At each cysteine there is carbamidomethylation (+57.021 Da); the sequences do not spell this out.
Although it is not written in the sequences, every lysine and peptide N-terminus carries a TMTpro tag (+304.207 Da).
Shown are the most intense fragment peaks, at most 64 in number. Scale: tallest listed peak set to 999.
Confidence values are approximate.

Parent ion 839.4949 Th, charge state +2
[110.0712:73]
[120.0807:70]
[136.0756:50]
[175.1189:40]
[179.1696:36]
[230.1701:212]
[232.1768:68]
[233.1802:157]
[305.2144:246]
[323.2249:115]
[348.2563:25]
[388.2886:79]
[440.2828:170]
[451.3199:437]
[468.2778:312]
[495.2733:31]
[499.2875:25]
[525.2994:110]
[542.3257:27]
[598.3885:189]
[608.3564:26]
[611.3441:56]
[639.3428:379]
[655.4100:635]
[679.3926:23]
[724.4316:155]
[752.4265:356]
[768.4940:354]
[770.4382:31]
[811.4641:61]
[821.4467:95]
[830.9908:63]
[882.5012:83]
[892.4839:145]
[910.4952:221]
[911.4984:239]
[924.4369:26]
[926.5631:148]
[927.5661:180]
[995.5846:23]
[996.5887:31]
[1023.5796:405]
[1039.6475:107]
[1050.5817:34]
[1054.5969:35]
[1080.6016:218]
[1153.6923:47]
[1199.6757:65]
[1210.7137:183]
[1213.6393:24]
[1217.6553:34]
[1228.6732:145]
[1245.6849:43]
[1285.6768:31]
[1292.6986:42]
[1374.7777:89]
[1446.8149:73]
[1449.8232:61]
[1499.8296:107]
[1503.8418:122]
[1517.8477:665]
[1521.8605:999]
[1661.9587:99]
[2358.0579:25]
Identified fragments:
  120.08 immonium F
  136.08 immonium Y
  305.21 tag ion
  440.28 a1
  451.32 y1
  468.28 b1
  525.30 b2
  598.39 y2
  611.34 a3
  639.34 b3
  655.41 y3
  724.43 a4
  752.43 b4
  768.49 y4
  821.45 b5-H2O
  882.50 a6
  892.48 b6-H2O
  910.50 b6
  911.50 b6 iso1
  926.56 y6
  995.58 a7
  1023.58 b7
  1039.65 y7
  1080.60 b8
  1153.69 y8
  1210.71 y9
Call: YGNLSALGFK
Reliability: 99%
Other possibilities: none in contention
Mods: only the fixed ones | Molecular formula: C66[13C]14H126N14[15N]4O20 | Precursor error: +0.3 ppm | From protein: Long-chain-fatty-acid--CoA ligase ACSBG1 (Acsbg1, Q924N5) | Observed mass: 1676.975 Da | Stretches of unproven order: S5-A6

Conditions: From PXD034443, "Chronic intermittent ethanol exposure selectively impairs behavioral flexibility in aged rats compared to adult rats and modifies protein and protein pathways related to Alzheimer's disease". This sample is of Rattus norvegicus origin. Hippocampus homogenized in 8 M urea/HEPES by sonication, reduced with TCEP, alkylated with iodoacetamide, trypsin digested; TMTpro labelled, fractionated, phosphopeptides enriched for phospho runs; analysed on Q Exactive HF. Recorded for this sample: material: hippocampus; time: aged (70 weeks old at start); tmt mix: ethanol gavage and water gavage rats; fraction: 20. The proteins underwent trypsin digestion. MS used: Q Exactive HF.